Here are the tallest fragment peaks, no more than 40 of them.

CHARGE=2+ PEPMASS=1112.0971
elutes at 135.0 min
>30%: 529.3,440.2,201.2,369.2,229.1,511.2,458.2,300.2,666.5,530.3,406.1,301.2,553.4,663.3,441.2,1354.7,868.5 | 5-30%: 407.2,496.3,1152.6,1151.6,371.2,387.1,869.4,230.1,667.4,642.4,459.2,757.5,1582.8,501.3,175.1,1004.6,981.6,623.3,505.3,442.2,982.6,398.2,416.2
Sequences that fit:
#1 DIASAAIDLSDGLISDLGHIVK, moderate, 65%
#2 DIASAAIDISDGLISDLGHIVK, very weak, 30%
Leucine and isoleucine cannot be told apart here.
Neutral mass: 2222.180 Da
Fragment ions, assuming the first: 201.2 -> a2 | 229.1 -> b2 | 300.2 -> b3 | 369.2 -> b4-H2O | 387.1 -> b4 | 440.2 -> b5-H2O | 458.2 -> b5 | 496.3 -> y4 | 501.3 -> a6 | 511.2 -> b6-H2O | 529.3 -> b6 | 530.3 -> b6 13C | 553.4 -> y5 | 642.4 -> b7 | 666.5 -> y6 | 667.4 -> y6 13C | 757.5 -> b8 | 868.5 -> y8 | 981.6 -> y9 | 1151.6 -> y11

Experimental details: Conditions of this sample: organism: Salmonella enterica serovar Typhimurium; material: cells; medium: M9CA medium with glucose. enzyme=trypsin. Note that the instrument was Orbitrap Fusion Lumos. The fragment scans are low resolution (about ±0.5 m/z).